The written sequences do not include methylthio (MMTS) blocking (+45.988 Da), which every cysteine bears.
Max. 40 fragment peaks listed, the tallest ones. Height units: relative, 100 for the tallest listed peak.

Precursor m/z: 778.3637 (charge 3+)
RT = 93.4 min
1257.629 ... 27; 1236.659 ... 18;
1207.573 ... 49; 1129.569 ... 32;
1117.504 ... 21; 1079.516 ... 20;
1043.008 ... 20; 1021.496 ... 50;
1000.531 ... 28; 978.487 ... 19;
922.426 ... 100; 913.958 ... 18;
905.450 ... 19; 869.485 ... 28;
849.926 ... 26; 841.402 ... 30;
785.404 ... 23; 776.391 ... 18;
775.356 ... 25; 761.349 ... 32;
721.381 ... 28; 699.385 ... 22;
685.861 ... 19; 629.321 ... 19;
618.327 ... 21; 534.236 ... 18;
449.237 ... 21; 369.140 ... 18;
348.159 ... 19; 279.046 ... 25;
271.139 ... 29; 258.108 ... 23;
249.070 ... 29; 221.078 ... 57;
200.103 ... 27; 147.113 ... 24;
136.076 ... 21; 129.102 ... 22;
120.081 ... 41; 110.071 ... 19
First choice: VCEEQEQALQEMGLHLSQSK [99%]
Molecular formula: C95H157N27O35S3 | Calculated monoisotopic mass: 2332.0498 Da | Mass error: +8.4 ppm | Matched intensity: 58% | Bond coverage: 15 of 19 | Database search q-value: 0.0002 | Protein: RUN and FYVE domain-containing protein 1 (Rufy1, F1LR42)
Fragment ions:
1257.629 ... 27 "y11"; 1236.659 ... 18 "?";
1207.573 ... 49 "?"; 1129.569 ... 32 "y10";
1117.504 ... 21 "y19^2+"; 1079.516 ... 20 "?";
1043.008 ... 20 "y18^2+"; 1021.496 ... 50 "?";
1000.531 ... 28 "y9"; 978.487 ... 19 "y17^2+";
922.426 ... 100 "?"; 913.958 ... 18 "y16^2+";
905.450 ... 19 "y16-NH3^2+"; 869.485 ... 28 "y8";
849.926 ... 26 "y15^2+"; 841.402 ... 30 "y15-NH3^2+";
785.404 ... 23 "y14^2+"; 776.391 ... 18 "y14-H2O^2+";
775.356 ... 25 "?"; 761.349 ... 32 "?";
721.381 ... 28 "y13^2+"; 699.385 ... 22 "y6";
685.861 ... 19 "y12^2+"; 629.321 ... 19 "y11^2+";
618.327 ... 21 "?"; 534.236 ... 18 "?";
449.237 ... 21 "y4"; 369.140 ... 18 "?";
348.159 ... 19 "?"; 279.046 ... 25 "internal CE";
271.139 ... 29 "?"; 258.108 ... 23 "internal EQ";
249.070 ... 29 "b2"; 221.078 ... 57 "a2";
200.103 ... 27 "internal QA"; 147.113 ... 24 "y1";
136.076 ... 21 "?"; 129.102 ... 22 "y1-H2O";
120.081 ... 41 "?"; 110.071 ... 19 "Imm-H"

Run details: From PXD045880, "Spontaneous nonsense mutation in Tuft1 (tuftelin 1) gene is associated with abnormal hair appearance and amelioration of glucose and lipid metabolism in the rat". The sample derives from Rattus norvegicus. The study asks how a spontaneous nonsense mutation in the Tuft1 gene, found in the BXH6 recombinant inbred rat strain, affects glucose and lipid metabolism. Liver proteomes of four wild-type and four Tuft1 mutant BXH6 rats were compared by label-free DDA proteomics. Sample conditions: strain: BXH6 recombinant inbred; material: liver; genotype: Tuft1 nonsense mutant. Proteins were digested with trypsin. Note that the data were acquired on Orbitrap Exploris 480 with HCD fragmentation.